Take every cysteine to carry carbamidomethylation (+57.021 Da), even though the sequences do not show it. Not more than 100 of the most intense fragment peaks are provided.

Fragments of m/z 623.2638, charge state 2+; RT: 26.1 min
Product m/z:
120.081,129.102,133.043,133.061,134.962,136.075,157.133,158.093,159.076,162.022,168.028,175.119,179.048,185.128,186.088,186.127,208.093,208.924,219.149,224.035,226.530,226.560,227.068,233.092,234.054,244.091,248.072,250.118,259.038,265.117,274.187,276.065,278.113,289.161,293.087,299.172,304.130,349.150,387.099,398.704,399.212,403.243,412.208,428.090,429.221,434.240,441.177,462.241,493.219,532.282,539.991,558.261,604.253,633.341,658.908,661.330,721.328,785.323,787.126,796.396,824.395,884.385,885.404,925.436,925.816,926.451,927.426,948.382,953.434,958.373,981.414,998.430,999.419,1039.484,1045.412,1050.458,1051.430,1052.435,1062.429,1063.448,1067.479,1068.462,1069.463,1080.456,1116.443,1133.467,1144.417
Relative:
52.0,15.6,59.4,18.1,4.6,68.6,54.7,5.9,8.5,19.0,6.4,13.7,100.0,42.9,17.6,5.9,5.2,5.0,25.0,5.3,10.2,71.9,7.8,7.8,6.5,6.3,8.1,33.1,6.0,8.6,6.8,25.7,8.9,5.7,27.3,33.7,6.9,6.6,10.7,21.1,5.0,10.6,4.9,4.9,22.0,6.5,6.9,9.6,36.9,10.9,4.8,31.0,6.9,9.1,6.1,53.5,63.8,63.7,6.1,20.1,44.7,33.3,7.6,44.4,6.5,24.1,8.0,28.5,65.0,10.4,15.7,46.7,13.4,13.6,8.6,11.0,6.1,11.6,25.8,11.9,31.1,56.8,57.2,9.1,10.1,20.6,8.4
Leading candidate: FVREEYENC
Conf.: high
Mods: only the fixed ones | Formula: C53H76N14O19S | Monoisotopic mass: 1244.5132 Da | Precursor mass error: -0.1 ppm | Explained intensity: 36% | Cleavages seen: 6 of 8 | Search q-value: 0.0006 | Protein: CRISPR system single-strand-specific deoxyribonuclease Cas10/Csm1 (subtype III-A) (Ferpe_1554, H9UDM8) | Residues: 614-622 | Observed mass: 1244.513 Da | Specificity: one end was not made by the enzyme | Residues whose order the peaks leave open: F1-R3
Ions assigned:
mz,ion
120.08,F immonium
133.04,C(cam) immonium
136.08,Y immonium
179.05,y1
219.15,a2
276.07,y2-17
293.09,y2
403.24,b3
532.28,b4
661.33,b5
796.40,a6
824.40,b6
925.44,a7
953.43,b7
1039.48,a8
1050.46,b8-17
1067.48,b8

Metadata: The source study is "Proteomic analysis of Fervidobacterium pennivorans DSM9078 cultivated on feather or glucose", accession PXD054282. The specimen is from Fervidobacterium pennivorans DSM 9078. Sample conditions: strain: DSM 9078; genome: CP003260. The proteins underwent trypsin digestion. Mass spectrometer: Orbitrap Exploris 480.